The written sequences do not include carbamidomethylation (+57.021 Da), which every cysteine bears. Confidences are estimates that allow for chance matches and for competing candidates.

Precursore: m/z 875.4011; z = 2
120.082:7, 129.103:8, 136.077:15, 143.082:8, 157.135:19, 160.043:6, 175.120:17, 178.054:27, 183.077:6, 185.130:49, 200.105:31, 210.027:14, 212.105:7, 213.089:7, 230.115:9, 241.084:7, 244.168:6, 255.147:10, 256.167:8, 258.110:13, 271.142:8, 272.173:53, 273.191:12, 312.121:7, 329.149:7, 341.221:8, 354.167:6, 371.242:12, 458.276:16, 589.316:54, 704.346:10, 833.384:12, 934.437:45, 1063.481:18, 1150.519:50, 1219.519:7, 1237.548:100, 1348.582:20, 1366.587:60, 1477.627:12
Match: LAAQESSETEDMSVPR
Reliability: almost certain
Modified residues: none
Precursor error: -0.6 ppm
Matched intensity: 81%
Bond coverage: 14 of 15
Source protein: WASH complex subunit 2A (WASHC2A, Q641Q2)
Residues: 1048-1063
Protein's organism: Homo sapiens
Order not fixed by the main ion series: L1-A2
Peak annotations:
143.082	internal-AA
157.135	a2
175.120	y1
185.130	b2
200.105	internal-AQ
230.115	internal-QE-CO
255.147	y2-NH3
256.167	b3
258.110	internal-QE
271.142	internal-AAQ
272.173	y2
329.149	internal-AQE
371.242	y3
458.276	y4
589.316	y5
704.346	y6
833.384	y7
934.437	y8
1063.481	y9
1150.519	y10
1237.548	y11
1348.582	y12-H2O
1366.587	y12
1477.627	y13-NH3

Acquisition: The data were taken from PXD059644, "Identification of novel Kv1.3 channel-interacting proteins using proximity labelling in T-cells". This one is from Homo sapiens. Experimental condition: strain: Jurkat clone E6-1; material: cells; medium: RPMI-1640 with 10% FBS. Enzymatic digestion was performed using trypsin. Instrument of acquisition: Q Exactive. Peaks come from MaxQuant's processed lists, in which most multiply charged fragments are given as 1+.